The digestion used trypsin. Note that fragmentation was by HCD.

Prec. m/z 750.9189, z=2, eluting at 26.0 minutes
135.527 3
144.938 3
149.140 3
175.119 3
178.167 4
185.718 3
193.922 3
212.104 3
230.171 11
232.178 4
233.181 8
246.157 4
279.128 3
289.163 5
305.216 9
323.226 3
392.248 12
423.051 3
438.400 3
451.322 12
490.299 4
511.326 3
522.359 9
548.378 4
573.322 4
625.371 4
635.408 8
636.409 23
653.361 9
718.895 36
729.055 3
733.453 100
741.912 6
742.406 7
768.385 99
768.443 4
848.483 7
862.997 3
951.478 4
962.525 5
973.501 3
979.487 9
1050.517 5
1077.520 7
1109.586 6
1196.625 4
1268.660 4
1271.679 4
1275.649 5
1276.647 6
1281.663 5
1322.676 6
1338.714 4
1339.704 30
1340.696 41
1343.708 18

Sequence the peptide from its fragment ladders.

Precursor neutral mass is 1499.823 Da (m/z 750.9189, charge state 2+).

y ladder, read from the C-terminal end, beginning with water plus a proton (19.018):
y1 451.322: +432.304 = K(+304.21)
y2 522.359: +71.037 = A
y3 636.409: +114.050 = N
y4 733.453: +97.044 = P
y5 848.483: +115.030 = D
y6 962.525: +114.042 = N
y7 1109.586: +147.061 = F
Beyond the last y ion, up to the whole peptide (MH+): 391.24 = S with the terminal +304.21

The b series is read from the N-terminus and starts from a proton (1.007):
b1 392.248: +391.241 = S with the terminal +304.21
b3 653.361: +261.113 = a gap that fits F + N (order open)
b4 768.385: +115.024 = D
b6 979.487: +211.102 = a gap that fits N + P (order open)
b7 1050.517: +71.030 = A
Subtract the last b ion from the whole peptide (MH+, less water): 432.30 = K(+304.21)

Answer: the peptide is (+304.21)-SFNDPNAK(+304.21), with calculated mass 1499.823 Da.

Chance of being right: 99%
Fragment assignments:
451.322,y1
522.359,y2
636.409,y3
733.453,y4
848.483,y5
962.525,y6
1109.586,y7
392.248,b1
653.361,b3
768.385,b4
979.487,b6
1050.517,b7
511.326,a2
625.371,a3
741.912,precursor-H2O 2+
742.406,precursor-NH3 2+
212.104,int. PN
305.216,intact tag